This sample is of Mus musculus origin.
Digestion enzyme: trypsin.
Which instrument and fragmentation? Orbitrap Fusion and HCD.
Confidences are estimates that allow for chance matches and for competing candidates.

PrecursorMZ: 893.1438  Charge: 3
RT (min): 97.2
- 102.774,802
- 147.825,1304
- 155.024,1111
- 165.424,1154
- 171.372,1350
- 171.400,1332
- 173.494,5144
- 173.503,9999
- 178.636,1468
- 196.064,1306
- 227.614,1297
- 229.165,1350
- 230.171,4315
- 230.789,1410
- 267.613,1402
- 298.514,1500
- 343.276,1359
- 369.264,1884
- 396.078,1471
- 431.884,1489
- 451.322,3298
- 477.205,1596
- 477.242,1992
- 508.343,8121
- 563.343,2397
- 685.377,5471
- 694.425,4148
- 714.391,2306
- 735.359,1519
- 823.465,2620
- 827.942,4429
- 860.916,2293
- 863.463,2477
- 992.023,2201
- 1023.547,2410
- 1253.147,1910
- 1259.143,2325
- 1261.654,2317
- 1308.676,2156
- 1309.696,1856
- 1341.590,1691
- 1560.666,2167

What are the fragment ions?
451.322  y1 +K(+304.21)
508.343  y2 +G
694.425  y3 +W
823.465  y4 +E
1023.547  y6 +AE
1308.676  y9 +GVE
369.264  b1++ +(+304.21)-K(+304.21)
563.343  b5++
685.377  b7++ +EN(+0.98)
827.942  b10++ +GVE
863.463  b11++ +A

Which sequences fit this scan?
(+304.21)-K(+304.21)TTGEEN(+0.98)GVEAEEWGK(+304.21)
Estimated confidence: 98%

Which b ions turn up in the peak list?
b1, b5, b7, b10 and b11.

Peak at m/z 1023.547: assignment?
m/z 1023.547 corresponds to y6, i.e. the last 6 residues (AEEWGK), charge 1+.